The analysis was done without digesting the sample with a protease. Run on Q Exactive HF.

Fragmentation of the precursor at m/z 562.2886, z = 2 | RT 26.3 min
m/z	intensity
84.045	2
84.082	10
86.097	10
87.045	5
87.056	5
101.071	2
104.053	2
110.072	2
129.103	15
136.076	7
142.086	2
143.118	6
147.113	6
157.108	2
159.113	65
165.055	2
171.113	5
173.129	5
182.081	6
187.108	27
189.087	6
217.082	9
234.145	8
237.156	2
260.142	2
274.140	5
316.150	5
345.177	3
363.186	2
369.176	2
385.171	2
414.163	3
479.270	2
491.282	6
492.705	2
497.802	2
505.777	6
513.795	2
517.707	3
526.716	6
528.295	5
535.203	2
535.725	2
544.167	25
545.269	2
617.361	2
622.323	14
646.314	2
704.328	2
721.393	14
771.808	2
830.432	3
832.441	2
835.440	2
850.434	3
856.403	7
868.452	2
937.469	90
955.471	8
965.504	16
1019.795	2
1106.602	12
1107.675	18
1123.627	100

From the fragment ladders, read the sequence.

For the precursor at m/z 562.2886 in charge state 2+, the neutral mass is 1122.563 Da.

For the y series, read from the C-terminus and start from water plus a proton (19.018):
y1 147.113: +128.095 = K
y2 234.145: +87.032 = S
y3 363.186: +129.041 = E
y4 491.282: +128.096 = K
y5 622.323: +131.041 = M
y6 721.393: +99.070 = V
y7 850.434: +129.041 = E
y8 937.469: +87.035 = S
The whole peptide (MH+) lies 186.10 above the last y ion, matching a gap that fits S + V (order open)

b ladder, starting at 1.007 for a proton, read from the N-terminus:
b2 187.108: +186.101 = a gap that fits S + V (order open)
b3 274.140: +87.032 = S

These steps get as far as [186.101 Da]SEVMKESK, leaving the gaps open.

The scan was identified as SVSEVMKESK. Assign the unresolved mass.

186.101: SV, 186.100 by calculation
Total: 1122.559 Da calculated, 1122.563 Da from the precursor.

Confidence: 0.99
Peak annotations:
- y1 +K, 147.11
- y2 +S, 234.15
- y3 +E, 363.19
- y4 +K, 491.28
- y5 +M, 622.32
- y6 +V, 721.39
- y7 +E, 850.43
- y8 +S, 937.47
- b2 +SV, 187.11
- b3 +S, 274.14
- y1-H2O, 129.10
- y3-H2O, 345.18
- b4-H2O, 385.17
- a2, 159.11
- internal SE-CO, 189.09
- internal SE, 217.08
- internal MK, 260.14
- internal VSE, 316.15
- immonium E-H2O, 84.05
- immonium K-NH3, 84.08
- immonium M, 104.05